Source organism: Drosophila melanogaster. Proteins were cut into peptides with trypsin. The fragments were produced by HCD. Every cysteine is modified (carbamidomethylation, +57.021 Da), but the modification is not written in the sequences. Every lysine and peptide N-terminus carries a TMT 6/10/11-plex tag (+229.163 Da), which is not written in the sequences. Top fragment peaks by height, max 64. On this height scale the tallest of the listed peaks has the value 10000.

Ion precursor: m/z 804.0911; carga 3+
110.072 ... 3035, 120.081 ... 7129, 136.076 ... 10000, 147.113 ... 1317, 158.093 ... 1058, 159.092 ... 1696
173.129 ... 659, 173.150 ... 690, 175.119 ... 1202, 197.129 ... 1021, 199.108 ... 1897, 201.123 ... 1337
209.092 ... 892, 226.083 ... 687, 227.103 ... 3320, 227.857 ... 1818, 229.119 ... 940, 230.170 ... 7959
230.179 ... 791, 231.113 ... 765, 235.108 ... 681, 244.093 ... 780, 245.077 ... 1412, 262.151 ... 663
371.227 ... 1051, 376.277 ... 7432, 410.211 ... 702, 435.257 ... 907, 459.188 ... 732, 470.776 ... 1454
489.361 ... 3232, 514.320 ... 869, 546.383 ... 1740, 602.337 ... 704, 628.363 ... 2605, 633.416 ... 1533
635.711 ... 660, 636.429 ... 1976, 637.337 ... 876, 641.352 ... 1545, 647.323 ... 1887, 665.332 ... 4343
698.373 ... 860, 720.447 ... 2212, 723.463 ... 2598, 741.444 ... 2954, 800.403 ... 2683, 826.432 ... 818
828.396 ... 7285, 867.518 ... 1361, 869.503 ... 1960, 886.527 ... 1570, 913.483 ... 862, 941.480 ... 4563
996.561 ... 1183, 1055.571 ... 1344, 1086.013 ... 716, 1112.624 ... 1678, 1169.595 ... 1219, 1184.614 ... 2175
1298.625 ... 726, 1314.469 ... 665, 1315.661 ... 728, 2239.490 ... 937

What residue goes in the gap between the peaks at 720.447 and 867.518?
For a gap of 147.071, the match is phenylalanine (F), with residue mass 147.068.

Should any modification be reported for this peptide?
No, nothing to report.

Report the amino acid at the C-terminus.
K, lysine.

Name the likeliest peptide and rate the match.
1) GLNNIQADEMVEFSSGLK (99%)

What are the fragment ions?
120.081 -> immonium F | 230.170 -> cleaved tag | 376.277 -> y1 | 489.361 -> y2 | 514.320 -> b3 | 546.383 -> y3 | 628.363 -> b4 | 633.416 -> y4 | 720.447 -> y5 | 741.444 -> b5 | 867.518 -> y6 | 869.503 -> b6 | 996.561 -> y7 | 1055.571 -> b8 | 1184.614 -> b9 | 1298.625 -> b10-NH3 | 1315.661 -> b10

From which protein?
ATP synthase subunit alpha, mitochondrial (blw, P35381), residues 85 to 102.